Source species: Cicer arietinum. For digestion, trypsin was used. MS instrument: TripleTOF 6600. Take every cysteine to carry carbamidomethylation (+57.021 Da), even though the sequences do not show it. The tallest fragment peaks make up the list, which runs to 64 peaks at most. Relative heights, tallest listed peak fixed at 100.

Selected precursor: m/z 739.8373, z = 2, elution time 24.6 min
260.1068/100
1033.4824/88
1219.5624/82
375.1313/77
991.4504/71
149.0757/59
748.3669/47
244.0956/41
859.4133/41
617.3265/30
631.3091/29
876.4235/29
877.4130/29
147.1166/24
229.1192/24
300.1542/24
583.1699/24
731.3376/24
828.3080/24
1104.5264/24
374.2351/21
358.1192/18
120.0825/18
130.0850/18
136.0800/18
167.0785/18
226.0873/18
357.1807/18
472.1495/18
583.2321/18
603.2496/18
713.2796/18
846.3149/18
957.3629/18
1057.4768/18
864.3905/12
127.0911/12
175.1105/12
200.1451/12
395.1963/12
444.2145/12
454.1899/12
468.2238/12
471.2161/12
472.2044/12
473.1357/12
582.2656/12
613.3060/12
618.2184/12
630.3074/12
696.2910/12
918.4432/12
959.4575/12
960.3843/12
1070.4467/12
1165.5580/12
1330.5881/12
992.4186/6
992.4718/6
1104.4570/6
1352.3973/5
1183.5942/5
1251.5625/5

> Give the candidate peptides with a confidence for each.
MQDLDQMNENLK
Confidence: confident, 99%

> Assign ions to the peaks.
260.1068 -> b2+, 1219.5624 -> y10+, 375.1313 -> b3+, 991.4504 -> y8+, 748.3669 -> y6+, 617.3265 -> y5+, 876.4235 -> y7+, 229.1192 -> DL internal, 731.3376 -> y6-NH3+, 1104.5264 -> y9+, 374.2351 -> y3+, 130.0850 -> y1-NH3+, 603.2496 -> b5+, 471.2161 -> NENL internal, 472.2044 -> QDLD internal, 1330.5881 -> y11-NH3+

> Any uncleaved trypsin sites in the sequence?
No missed sites.

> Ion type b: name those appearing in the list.
b2, b3 and b5.

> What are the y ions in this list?
y3, y5, y6, y7, y8, y9 and y10.

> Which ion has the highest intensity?
m/z 260.1068 is labelled b2+, which refers to the first 2 residues (MQ), charge 1+.